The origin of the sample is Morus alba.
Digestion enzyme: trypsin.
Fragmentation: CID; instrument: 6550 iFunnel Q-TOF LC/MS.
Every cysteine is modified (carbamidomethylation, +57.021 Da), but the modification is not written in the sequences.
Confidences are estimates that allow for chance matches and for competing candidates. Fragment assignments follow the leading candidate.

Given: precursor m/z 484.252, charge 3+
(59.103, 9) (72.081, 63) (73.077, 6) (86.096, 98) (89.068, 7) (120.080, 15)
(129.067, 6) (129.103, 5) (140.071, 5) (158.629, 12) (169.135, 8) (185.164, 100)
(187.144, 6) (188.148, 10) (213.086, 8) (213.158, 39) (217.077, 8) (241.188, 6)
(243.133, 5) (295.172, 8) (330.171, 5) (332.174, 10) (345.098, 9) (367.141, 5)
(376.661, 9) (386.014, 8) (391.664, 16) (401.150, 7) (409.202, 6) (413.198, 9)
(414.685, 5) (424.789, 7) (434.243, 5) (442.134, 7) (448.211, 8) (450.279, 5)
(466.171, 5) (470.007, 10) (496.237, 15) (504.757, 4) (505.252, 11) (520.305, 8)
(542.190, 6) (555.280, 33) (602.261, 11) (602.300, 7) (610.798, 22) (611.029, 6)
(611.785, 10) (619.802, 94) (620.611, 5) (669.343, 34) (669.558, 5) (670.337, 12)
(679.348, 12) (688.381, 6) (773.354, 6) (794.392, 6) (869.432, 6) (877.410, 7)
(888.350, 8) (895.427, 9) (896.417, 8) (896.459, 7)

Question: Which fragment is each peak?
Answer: {"y3": 450.279, "y5": 679.348, "y7": 895.427, "y7²⁺": 448.211, "y8²⁺": 504.757, "y9²⁺": 555.280, "y10²⁺": 619.802, "y11²⁺": 669.343, "b2": 213.158, "y1-H2O": 129.103, "y7-H2O": 877.410, "y8-NH3²⁺": 496.237, "y10-H2O²⁺": 610.798, "b8-NH3": 869.432, "a2": 185.164, "imm. V": 72.081, "imm. L/I": 86.096, "imm. F": 120.080}

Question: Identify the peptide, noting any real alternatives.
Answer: LVETLTDNDFRK
Match probability: 90%

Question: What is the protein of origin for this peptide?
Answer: NADP-dependent oxidoreductase domain-containing protein (L484_021750, W9RWG0, Morus notabilis), residues 246 to 257; number of other genes with the same peptide: 1.

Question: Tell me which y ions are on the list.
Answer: y3, y5, y7, y8, y9, y10 and y11.

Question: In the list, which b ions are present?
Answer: b2.